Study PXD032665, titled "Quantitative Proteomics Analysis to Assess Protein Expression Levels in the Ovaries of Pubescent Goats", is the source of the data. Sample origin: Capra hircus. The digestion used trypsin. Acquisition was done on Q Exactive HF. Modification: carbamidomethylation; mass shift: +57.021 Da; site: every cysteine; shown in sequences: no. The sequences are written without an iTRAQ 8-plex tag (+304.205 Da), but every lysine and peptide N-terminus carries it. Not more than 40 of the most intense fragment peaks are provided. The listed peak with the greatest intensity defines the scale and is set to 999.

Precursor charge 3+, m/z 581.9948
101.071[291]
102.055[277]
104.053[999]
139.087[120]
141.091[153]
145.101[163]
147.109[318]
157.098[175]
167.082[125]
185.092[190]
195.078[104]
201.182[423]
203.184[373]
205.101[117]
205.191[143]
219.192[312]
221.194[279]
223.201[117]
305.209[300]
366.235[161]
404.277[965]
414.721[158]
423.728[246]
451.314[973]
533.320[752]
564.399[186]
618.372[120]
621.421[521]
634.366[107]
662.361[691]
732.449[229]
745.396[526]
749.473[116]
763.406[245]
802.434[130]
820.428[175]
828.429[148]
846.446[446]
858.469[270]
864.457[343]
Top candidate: VEETTMQGLK, probability 0.99
Mods: only the fixed ones
Elemental formula: C61[13C]14H130N18[15N]2O24S
Theoretical neutral mass: 1742.9698 Da
Error: -4.1 ppm
Bonds covered: 9 of 9
Protein: Very long-chain specific acyl-CoA dehydrogenase, mitochondrial (ACADVL, A0A452G2D9)
Protein's organism: Capra hircus
Order not shown by the fragments: none
Fragment matches: 101.071 (imm Q) | 102.055 (imm E) | 104.053 (imm M) | 305.209 (whole tag) | 404.277 (b1+) | 451.314 (y1+) | 533.320 (b2+) | 564.399 (y2+) | 621.421 (y3+) | 634.366 (a3+) | 662.361 (b3+) | 732.449 (y4-NH3+) | 745.396 (b4-H2O+) | 749.473 (y4+) | 763.406 (b4+) | 846.446 (b5-H2O+) | 864.457 (b5+)